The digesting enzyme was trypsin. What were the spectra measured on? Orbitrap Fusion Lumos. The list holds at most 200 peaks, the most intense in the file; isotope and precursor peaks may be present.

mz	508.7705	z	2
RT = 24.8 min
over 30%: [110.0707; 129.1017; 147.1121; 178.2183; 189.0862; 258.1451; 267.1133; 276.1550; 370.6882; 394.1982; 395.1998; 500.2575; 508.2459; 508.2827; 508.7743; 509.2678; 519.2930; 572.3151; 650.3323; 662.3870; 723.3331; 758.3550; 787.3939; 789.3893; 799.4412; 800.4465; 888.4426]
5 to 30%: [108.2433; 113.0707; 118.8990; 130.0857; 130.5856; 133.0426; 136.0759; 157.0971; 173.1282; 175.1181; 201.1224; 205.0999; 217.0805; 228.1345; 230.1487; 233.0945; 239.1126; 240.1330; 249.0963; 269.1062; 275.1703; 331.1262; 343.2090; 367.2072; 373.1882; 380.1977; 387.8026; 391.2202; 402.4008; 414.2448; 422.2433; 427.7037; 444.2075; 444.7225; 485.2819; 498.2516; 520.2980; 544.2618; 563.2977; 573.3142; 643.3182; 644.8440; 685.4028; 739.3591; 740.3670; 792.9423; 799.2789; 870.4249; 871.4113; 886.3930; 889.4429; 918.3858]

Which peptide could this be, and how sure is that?
KTHMPFQK (confidence 99%)

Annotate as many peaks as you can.
129.1017 -> y1-H2O, 519.2930 -> y4, 147.1121 -> y1, 110.0707 -> imm(H), 258.1451 -> y2-NH3, 394.1982 -> y6++, 787.3939 -> y6, 888.4426 -> y7, 650.3323 -> y5, 500.2575 -> prec-NH3++, 130.0857 -> y1-NH3, 498.2516 -> b4, 870.4249 -> b7, 889.4429 -> y7 M+1, 444.7225 -> y7++, 520.2980 -> y4 M+1, 275.1703 -> y2, 871.4113 -> y7-NH3, 373.1882 -> int PFQ, 230.1487 -> b2, 367.2072 -> b3, 422.2433 -> y3

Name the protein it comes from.
Galectin-9 (LGALS9, O00182), residues 88 to 95.

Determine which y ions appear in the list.
y1, y2, y3, y4, y5, y6 and y7.

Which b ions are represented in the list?
b2, b3, b4 and b7.

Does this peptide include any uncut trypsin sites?
1 skipped, after K1.